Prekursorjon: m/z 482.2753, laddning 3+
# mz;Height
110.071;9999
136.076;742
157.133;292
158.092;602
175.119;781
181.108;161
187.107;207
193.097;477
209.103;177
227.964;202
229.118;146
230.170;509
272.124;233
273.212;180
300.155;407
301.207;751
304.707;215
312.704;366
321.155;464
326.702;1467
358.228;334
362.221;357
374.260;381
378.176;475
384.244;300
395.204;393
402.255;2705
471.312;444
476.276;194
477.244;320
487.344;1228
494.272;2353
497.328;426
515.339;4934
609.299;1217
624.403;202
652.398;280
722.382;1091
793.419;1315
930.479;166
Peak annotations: y1 +R = 175.119; y3 +GY = 395.204; y4 +V = 494.272; y5 +D = 609.299; y6 +I = 722.382; y7 +A = 793.419; y8 +H = 930.479; b1 +(tmt)-A = 301.207; b2 +T = 402.255; b3 +L = 515.339; b4 +H = 652.398; b4^2 = 326.702; b5^2 +A = 362.221; b7^2 +ID = 476.276; y1-NH3 = 158.092; y2-NH3 = 321.155; y3-NH3 = 378.176; y4-NH3 = 477.244; b2-H2O = 384.244; b3-H2O = 497.328; a1 = 273.212; a2 = 374.260; a3 = 487.344; a4 = 624.403; internal HA-CO = 181.108; internal HA = 209.103; internal ID = 229.118; internal DVG = 272.124; internal AID = 300.155; imm H = 110.071; imm Y = 136.076; cleaved tag = 230.170
Shortlist:
1) (tmt)-ATLHAIDVGYR, probability 0.99
Mass error: +0.3 ppm
Intensity explained: 93%
Order taken from the database: G9-Y10

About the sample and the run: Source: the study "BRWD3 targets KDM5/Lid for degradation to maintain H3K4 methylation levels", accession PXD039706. organism=Drosophila melanogaster. Experimental condition: material: embryos; time: 18-24 h after egg laying; extract: anti-HA immunoprecipitation; mixed conditions: BRWD3-HA IP and Oregon-R control IP, 3 replicates each. Proteolysis was carried out with trypsin. Which instrument and fragmentation? Orbitrap Fusion and HCD.